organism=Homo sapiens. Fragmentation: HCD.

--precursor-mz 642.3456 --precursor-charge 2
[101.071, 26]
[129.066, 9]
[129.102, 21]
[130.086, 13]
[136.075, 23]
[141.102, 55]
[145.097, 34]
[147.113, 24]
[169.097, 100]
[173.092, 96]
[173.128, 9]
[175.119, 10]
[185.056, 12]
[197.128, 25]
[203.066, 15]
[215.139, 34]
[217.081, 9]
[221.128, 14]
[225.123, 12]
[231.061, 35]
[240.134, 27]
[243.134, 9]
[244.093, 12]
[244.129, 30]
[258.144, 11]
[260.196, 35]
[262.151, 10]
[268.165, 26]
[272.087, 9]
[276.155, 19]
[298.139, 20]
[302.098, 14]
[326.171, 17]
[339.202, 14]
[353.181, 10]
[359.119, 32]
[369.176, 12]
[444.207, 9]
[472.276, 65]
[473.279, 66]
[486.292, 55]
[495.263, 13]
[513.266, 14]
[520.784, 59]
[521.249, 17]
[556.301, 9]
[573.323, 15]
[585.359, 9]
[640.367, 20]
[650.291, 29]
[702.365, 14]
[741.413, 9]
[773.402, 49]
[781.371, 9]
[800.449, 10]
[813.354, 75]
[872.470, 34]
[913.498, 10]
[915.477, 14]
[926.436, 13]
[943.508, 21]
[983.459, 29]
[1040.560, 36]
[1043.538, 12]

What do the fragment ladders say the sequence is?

A neutral mass of 1282.677 Da follows from the precursor at m/z 642.3456 with charge 2+.

The y series goes from the C-terminus, and its starting value is water plus a proton (19.018):
y1 147.113: +128.095 = K
y2 260.196: +113.083 = L/I
y4 472.276: +212.080 = a gap that fits D + P (order open)
y5 573.323: +101.047 = T
y6 702.365: +129.042 = E
y7 773.402: +71.037 = A
y8 872.470: +99.068 = V
y9 943.508: +71.038 = A
y10 1040.560: +97.052 = P
MH+ - last y ion: 243.12 = a gap that fits D + K, or R + S (order open)

b ions: N-terminus first, starting mass one proton (1.007):
b2 173.092: +172.085 = a gap that fits A + T (order open)
b3 244.129: +71.037 = A

The steps fix <gap 172.085>APAVAET<gap 212.080>LK, where a mass stands for residues that they leave open. L is written for L/I.

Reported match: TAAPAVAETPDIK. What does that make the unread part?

- TA: calculated 172.085, observed 172.085
- PD: calculated 212.080, observed 212.080
Peptide mass: 1282.677 Da (calculated).

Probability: 99%
Ions assigned: 173.092 is b2; 472.276 is y4; 520.784 is y10++; 773.402 is y7; 1040.560 is y10; 260.196 is y2; 872.470 is y8; 145.097 is a2; 244.129 is b3; 240.134 is int AAP; 268.165 is int PAV; 147.113 is y1; 129.102 is y1-H2O; 943.508 is y9; 326.171 is int PDI; 573.323 is y5; 702.365 is y6; 339.202 is int APAV; 130.086 is y1-NH3; 556.301 is y11++